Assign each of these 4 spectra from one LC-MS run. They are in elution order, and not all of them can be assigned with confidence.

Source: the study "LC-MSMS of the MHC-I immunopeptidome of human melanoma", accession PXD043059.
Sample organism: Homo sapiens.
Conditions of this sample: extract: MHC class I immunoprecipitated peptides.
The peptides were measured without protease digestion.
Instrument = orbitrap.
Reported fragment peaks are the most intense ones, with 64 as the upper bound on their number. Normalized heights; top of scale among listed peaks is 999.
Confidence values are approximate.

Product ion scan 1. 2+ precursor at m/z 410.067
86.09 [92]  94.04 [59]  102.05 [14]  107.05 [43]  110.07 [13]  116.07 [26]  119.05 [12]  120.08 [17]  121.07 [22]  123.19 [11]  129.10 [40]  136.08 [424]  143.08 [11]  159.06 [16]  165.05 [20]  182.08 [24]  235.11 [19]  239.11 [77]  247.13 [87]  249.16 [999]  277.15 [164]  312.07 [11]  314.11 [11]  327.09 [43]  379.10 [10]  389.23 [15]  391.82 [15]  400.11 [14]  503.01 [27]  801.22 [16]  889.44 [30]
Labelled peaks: none
Candidate: unknown

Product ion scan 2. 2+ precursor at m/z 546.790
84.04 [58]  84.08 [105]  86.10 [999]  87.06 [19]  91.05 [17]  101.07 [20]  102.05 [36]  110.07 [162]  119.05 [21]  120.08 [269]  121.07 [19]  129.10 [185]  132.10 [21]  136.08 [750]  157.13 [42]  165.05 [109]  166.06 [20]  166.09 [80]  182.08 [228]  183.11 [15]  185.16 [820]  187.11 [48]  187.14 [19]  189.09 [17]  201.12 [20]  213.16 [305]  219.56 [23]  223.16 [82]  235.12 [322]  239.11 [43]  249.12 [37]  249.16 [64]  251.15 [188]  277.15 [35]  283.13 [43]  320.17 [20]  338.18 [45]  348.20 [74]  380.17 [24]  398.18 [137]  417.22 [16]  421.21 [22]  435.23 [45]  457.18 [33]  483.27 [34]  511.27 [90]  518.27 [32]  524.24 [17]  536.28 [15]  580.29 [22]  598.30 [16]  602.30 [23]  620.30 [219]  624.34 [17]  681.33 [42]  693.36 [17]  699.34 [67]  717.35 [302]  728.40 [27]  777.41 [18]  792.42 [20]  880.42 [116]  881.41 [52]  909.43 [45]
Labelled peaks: 182.08 y1 | 283.13 y2 | 620.30 y5 | 717.35 y6 | 880.42 y7 | 213.16 b2 | 602.30 y5-H2O | 699.34 y6-H2O | 185.16 a2 | 183.11 internal-LS-H2O | 189.09 internal-ST | 201.12 internal-LS | 223.16 internal-HL-CO | 235.12 internal-PH | 249.16 internal-LY-CO | 251.15 internal-HL | 277.15 internal-LY | 320.17 internal-HLS-H2O | 338.18 internal-HLS | 348.20 internal-PHL | 398.18 internal-YPH | 435.23 internal-PHLS | 511.27 internal-LYPH | 536.28 internal-PHLST | 86.10 imm. L/I | 110.07 imm. H | 136.08 imm. Y
Candidate: VLYPHLSTY - good, 90%
Bonds covered: 5 of 8; Order taken from the database: V1-L2, H5-S7

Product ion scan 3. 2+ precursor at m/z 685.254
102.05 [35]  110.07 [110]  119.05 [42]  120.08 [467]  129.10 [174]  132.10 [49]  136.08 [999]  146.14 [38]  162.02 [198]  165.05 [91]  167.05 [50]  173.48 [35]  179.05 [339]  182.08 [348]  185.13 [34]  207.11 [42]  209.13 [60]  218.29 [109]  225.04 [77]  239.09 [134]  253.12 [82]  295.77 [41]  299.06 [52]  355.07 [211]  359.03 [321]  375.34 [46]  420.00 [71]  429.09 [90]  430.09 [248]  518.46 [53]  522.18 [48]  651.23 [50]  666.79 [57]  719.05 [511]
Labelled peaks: none
Candidate: not identified

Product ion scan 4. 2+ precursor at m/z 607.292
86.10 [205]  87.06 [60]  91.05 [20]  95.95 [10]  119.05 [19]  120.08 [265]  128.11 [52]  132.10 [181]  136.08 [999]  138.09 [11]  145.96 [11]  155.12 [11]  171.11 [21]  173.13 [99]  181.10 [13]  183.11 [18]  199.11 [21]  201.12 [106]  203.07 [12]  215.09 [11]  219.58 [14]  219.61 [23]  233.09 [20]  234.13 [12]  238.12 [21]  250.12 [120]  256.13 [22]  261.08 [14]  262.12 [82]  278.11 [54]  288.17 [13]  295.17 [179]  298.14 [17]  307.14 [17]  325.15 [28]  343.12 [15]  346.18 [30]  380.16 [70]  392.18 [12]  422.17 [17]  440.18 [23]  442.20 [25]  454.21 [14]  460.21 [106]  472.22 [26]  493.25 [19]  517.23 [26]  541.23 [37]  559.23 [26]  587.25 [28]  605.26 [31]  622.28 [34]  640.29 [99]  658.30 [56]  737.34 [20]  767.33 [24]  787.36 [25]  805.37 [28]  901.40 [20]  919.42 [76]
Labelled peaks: 132.10 y1 | 295.17 y2 | 201.12 b2 | 658.30 b7 | 805.37 b8 | 919.42 b9 | 392.18 y3-NH3 | 737.34 y6-NH3 | 183.11 b2-H2O | 298.14 b3-H2O | 442.20 b5-H2O | 640.29 b7-H2O | 787.36 b8-H2O | 901.40 b9-H2O | 173.13 a2 | 171.11 internal-PT-CO | 181.10 internal-PT-H2O | 199.11 internal-PT | 203.07 internal-DS | 238.12 internal-GPT-H2O | 250.12 internal-NY-CO | 256.13 internal-GPT | 262.12 internal-FN | 278.11 internal-NY | 346.18 internal-PTF | 86.10 imm. L/I | 87.06 imm. N | 120.08 imm. F | 136.08 imm. Y
Candidate: VTDSGPTFNYL - good, 95%
Bonds covered: 5 of 10; Order taken from the database: V1-T2, D3-T7